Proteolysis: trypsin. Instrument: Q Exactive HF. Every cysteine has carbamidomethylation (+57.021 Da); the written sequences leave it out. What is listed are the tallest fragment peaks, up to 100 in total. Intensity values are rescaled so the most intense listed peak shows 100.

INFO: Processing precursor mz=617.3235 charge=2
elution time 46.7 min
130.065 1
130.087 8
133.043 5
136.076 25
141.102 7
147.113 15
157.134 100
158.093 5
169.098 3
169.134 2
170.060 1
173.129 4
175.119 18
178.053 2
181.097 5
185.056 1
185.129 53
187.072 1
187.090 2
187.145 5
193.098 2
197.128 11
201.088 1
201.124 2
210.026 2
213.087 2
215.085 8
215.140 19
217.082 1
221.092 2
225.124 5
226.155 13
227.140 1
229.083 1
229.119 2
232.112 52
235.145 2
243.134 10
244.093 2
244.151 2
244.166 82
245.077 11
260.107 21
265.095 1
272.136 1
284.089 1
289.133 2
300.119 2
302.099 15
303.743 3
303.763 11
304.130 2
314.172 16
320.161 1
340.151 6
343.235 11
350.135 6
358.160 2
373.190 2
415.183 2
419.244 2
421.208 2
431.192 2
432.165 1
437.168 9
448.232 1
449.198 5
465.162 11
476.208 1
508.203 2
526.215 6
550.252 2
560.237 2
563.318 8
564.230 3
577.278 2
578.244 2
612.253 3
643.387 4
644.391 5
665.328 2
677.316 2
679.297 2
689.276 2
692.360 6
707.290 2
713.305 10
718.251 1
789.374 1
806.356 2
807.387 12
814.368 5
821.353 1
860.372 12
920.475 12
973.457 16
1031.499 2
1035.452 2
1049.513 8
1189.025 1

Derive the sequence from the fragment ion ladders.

The precursor ion (m/z 617.3235, charge 2+) has a neutral mass of 1232.632 Da.

Start at 19.018 (water plus a proton) and follow the y series from the C-terminus:
y1 147.113: +128.095 = K
y2 244.166: +97.053 = P
y3 343.235: +99.069 = V
y5 563.318: +220.083 = a gap, perhaps G + Y
y6 692.360: +129.042 = E
y7 807.387: +115.027 = D
y8 920.475: +113.088 = L/I
y9 1049.513: +129.038 = E
Interval from the last y ion to the full peptide (MH+): 184.13 = a gap, perhaps A + L/I

The b-ion series, read from the N-terminus, with a start of 1.007 (one proton):
b2 185.129: +184.122 = a gap, perhaps A + L/I
b3 314.172: +129.043 = E

From these steps alone: <gap 184.122>ELDE<gap 220.083>VPK. L is written for L/I.

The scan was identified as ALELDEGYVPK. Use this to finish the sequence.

Gap 184.122 -> AL (184.121)
Gap 220.083 -> GY (220.085)
Total: 1232.629 Da calculated, 1232.632 Da from the precursor.

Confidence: 99%
Assigned peaks: a2 (157.134), y2 (244.166), b2 (185.129), immonium Y (136.076), internal LE-CO (215.140), b3 (314.172), y1 (147.113), internal DEG (302.099), y2-H2O (226.155), y8 (920.475), y7 (807.387), internal DE (245.077), y3 (343.235), internal VP (197.128), internal DEGY (465.162), internal LE (243.134), y5 (563.318), y9 (1049.513), y1-NH3 (130.087), y6 (692.360), internal ELD-H2O (340.151), internal EGY (350.135), internal LE-H2O (225.124), y9-H2O (1031.499), internal ELD (358.160), internal LD (229.119), internal LDEG (415.183), internal LD-CO (201.124), internal GY-CO (193.098), internal GY (221.092), internal VP-CO (169.134), internal GYV (320.161), y7-H2O (789.374), y2-NH3 (227.140), internal EG (187.072), internal DEG-H2O (284.089), internal DE-CO (217.082)